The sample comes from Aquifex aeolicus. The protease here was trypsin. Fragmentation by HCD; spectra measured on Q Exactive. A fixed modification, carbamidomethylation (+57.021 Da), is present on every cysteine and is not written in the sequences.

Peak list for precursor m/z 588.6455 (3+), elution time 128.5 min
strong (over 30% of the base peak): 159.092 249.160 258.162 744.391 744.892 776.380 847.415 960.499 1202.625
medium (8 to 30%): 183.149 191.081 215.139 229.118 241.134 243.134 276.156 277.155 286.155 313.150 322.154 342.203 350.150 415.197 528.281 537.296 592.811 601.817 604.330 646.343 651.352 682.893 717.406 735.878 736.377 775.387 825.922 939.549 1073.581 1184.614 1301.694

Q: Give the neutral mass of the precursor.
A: Result 1762.915 Da; calc: (m/z − 1.00728) × 3.

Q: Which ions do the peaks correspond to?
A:
- 276.16: y2
- 604.33: y5
- 776.38: y7
- 847.42: y8
- 960.50: y9
- 1073.58: y10
- 537.30: y10^2
- 1202.63: y11
- 601.82: y11^2
- 1301.69: y12
- 651.35: y12^2
- 744.39: y13^2
- 825.92: y14^2
- 277.16: b2
- 744.89: b13^2
- 1184.61: y11-H2O
- 592.81: y11-H2O^2
- 735.88: b13-H2O^2
- 736.38: b13-NH3^2
- 249.16: a2
- 215.14: internal EL-CO
- 229.12: internal VE
- 243.13: internal EL
- 258.16: internal WV-CO
- 286.16: internal WV
- 322.15: internal YW-CO
- 342.20: internal VEL
- 350.15: internal YW
- 415.20: internal WVE
- 528.28: internal WVEL
- 159.09: Imm-W

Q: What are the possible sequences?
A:
#1 IYWVELLAGDKAEEK | near certain

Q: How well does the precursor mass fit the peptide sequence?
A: The theoretical value, m/z 588.6453, yields a relative error of +0.3 ppm.